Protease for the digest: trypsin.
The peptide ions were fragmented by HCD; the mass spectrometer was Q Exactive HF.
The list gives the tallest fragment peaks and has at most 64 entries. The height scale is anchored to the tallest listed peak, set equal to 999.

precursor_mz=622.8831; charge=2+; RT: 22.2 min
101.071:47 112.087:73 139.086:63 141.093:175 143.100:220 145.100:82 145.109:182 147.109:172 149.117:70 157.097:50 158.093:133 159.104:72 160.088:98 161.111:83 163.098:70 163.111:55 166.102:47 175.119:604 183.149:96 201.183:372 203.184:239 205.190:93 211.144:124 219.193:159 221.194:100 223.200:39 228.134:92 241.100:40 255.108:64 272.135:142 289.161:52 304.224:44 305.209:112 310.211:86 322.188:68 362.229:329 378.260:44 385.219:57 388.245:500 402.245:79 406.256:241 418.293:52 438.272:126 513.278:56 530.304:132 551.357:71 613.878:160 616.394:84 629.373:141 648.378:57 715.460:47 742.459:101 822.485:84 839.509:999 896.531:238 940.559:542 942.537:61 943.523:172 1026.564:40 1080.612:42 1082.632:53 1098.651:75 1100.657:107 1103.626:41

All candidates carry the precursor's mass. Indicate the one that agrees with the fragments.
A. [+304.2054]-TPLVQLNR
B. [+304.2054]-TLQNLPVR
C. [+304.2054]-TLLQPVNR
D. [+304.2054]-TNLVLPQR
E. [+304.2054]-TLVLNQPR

A - [+304.2054]-TPLVQLNR.

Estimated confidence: 99%
Fragment matches:
101.07 immonium Q
112.09 immonium R-17
158.09 y1-17
175.12 y1
272.14 y2-17
289.16 y2
310.21 int PLV
378.26 a1
385.22 y3-17
402.25 y3
406.26 b1
438.27 int PLVQ
513.28 y4-17
530.30 y4
551.36 int PLVQL
613.88 prec-18^2
616.39 b3
629.37 y5
715.46 b4
742.46 y6
822.49 y7-17
839.51 y7